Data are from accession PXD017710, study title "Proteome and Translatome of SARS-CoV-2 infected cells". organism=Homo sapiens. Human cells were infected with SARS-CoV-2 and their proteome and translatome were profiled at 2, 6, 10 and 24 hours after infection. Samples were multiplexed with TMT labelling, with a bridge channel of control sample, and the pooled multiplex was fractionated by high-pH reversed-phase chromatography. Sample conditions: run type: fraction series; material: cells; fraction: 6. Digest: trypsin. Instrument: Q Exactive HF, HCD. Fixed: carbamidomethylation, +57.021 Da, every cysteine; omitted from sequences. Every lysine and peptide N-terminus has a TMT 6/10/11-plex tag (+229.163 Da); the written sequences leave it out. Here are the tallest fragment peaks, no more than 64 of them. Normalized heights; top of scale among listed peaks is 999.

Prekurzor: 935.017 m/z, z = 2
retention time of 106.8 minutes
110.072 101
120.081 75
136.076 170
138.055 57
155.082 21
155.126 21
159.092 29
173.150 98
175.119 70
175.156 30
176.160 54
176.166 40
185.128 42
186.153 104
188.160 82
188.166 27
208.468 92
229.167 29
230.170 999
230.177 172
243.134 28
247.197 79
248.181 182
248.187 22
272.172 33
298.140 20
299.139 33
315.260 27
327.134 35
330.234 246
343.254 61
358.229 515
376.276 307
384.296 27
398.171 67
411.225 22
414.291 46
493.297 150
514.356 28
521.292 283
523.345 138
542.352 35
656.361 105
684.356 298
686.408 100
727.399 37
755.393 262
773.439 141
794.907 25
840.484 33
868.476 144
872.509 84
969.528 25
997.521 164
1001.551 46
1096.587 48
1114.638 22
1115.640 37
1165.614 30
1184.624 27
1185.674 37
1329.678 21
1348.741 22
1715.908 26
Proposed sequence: QYYALEVSYFK
Assignment confidence: 0.99
Mods: only the fixed ones; Formula: C85[13C]8H135N15[15N]2O23; Explained intensity: 73%; Taxon: Homo sapiens; Observed mass: 1868.019 Da
Labelled peaks: {"120.081": "immonium F", "136.076": "immonium Y", "185.128": "int. AL", "230.170": "whole tag", "243.134": "int. LE", "299.139": "int. YY-CO", "327.134": "int. YY", "330.234": "a1", "358.229": "b1", "376.276": "y1", "398.171": "int. YYA", "493.297": "a2", "521.292": "b2", "523.345": "y2", "656.361": "a3", "684.356": "b3", "686.408": "y3", "727.399": "a4", "755.393": "b4", "773.439": "y4", "840.484": "a5", "868.476": "b5", "872.509": "y5", "969.528": "a6", "997.521": "b6", "1001.551": "y6", "1096.587": "b7", "1114.638": "y7", "1165.614": "b8-H2O", "1185.674": "y8", "1348.741": "y9"}